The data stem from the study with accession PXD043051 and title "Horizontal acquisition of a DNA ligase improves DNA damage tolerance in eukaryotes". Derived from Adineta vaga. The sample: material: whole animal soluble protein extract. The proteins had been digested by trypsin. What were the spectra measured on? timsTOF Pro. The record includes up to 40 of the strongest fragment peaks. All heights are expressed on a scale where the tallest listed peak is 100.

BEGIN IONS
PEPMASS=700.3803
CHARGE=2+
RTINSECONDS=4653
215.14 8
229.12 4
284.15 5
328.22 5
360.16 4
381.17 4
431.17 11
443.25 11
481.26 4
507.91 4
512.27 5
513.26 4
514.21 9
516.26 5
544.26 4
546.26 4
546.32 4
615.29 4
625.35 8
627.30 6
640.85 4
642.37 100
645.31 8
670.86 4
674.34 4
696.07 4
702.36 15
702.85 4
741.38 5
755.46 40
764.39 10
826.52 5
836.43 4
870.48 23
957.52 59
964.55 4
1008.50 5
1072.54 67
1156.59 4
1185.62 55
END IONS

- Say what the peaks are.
  642.37  y5
755.46  y6
870.48  y7
957.52  y8
1072.54  y9
1185.62  y10
328.22  b3
443.25  b4
645.31  b6
625.35  y5-NH3
640.85  y11-H2O^2
512.27  b5-H2O
627.30  b6-H2O
229.12  int. ID
431.17  int. IDSD

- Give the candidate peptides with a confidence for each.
  TIIDSDLPWAIR
Confidence in the match: 0.99

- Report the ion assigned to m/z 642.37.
  The signal at m/z 642.37 corresponds to y5, namely the last 5 residues (PWAIR), charge 1+.